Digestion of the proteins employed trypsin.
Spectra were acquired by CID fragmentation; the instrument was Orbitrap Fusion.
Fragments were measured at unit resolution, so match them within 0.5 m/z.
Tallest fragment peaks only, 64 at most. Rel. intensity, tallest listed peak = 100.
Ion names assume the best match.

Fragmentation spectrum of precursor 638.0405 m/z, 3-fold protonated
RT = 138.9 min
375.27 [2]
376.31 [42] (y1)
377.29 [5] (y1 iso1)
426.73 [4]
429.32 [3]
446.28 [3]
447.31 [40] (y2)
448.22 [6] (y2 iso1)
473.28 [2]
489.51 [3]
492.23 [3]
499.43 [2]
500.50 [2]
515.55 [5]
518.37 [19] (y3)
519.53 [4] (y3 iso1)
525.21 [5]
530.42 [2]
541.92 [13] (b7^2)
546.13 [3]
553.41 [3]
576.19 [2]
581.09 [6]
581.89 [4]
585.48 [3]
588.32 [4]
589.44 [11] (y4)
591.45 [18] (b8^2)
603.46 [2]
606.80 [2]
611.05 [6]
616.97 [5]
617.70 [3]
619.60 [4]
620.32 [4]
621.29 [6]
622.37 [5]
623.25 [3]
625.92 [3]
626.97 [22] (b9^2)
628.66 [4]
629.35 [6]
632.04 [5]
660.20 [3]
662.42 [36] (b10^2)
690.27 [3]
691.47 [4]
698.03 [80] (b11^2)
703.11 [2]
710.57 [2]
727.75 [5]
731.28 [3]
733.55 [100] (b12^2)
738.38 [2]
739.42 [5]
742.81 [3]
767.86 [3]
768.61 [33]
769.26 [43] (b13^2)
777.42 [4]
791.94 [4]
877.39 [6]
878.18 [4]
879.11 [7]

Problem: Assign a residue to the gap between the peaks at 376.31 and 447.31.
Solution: The two peaks differ by 71.00; this matches alanine (A), residue mass 71.04.

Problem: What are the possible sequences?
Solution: [TMT6plex]-WVEPQNVVAAAAAK[TMT6plex]
Estimated confidence: almost certain, 99%
Runners-up: none

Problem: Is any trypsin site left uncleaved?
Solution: There are none.